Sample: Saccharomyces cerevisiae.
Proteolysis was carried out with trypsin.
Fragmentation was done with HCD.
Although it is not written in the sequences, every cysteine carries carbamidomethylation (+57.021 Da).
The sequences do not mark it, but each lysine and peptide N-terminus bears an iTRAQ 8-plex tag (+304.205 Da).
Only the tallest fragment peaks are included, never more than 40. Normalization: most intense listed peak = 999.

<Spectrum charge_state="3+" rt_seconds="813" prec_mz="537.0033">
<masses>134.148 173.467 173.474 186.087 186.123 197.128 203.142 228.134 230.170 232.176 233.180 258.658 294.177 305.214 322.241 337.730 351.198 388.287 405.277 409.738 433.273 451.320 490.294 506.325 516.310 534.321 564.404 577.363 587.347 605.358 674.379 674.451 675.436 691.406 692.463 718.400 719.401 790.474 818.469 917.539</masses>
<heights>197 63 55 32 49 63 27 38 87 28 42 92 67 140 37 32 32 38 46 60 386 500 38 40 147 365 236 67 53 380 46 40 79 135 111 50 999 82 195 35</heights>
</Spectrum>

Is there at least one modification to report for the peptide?
Nope.

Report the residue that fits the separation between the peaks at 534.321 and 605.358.
The gap is 71.037, which matches alanine (A), residue mass 71.037.

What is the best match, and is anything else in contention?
{"QTANVVQLK": 0.99}

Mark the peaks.
m/z 186.09: int(AN)
m/z 228.13: int(VQ)
m/z 305.21: tag ion
m/z 405.28: a1
m/z 433.27: b1
m/z 451.32: y1
m/z 506.33: a2
m/z 516.31: b2-H2O
m/z 534.32: b2
m/z 564.40: y2
m/z 577.36: a3
m/z 587.35: b3-H2O
m/z 605.36: b3
m/z 674.45: y3-H2O
m/z 675.44: y3-NH3
m/z 691.41: a4
m/z 692.46: y3
m/z 719.40: b4
m/z 790.47: a5
m/z 818.47: b5
m/z 917.54: b6

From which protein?
CDP-diacylglycerol--inositol 3-phosphatidyltransferase (PIS1, P06197), residues 191 to 199.